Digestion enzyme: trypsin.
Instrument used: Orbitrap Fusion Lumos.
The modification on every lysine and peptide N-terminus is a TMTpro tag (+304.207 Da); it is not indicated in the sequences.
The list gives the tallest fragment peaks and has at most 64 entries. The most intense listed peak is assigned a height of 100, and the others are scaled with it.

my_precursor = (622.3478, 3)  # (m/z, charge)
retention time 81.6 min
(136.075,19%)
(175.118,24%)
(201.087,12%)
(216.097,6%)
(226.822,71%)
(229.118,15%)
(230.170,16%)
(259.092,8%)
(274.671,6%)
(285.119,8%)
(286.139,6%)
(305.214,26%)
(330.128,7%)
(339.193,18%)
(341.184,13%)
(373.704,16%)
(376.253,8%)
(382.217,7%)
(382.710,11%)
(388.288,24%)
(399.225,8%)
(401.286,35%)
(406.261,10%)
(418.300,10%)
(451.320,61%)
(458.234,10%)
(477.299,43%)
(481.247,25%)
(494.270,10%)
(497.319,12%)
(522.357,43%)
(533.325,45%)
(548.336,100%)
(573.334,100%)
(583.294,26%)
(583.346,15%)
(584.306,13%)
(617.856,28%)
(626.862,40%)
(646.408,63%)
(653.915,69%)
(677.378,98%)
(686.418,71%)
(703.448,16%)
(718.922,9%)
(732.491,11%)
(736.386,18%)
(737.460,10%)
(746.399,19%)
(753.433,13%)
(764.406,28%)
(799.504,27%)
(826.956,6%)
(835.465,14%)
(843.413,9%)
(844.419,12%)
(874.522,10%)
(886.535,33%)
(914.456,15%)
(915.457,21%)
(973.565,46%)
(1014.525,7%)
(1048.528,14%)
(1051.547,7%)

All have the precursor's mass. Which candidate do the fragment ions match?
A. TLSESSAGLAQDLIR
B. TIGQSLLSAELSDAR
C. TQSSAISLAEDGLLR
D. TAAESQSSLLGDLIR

Answer: D (TAAESQSSLLGDLIR). Matched b and y ion counts: 3 for A, 3 for B, 4 for C and 12 for D.

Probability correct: 99%
What each peak is:
y1 175.118
internal-AE 201.087
internal-SQ 216.097
internal-DL 229.118
internal-LGD 286.139
cleaved tag 305.214
internal-LLGD 399.225
y3 401.286
b1 406.261
b2 477.299
b3 548.336
y5 573.334
b4 677.378
y6 686.418
b5-H2O 746.399
b5 764.406
y7 799.504
y8 886.535
y9 973.565
b8-H2O 1048.528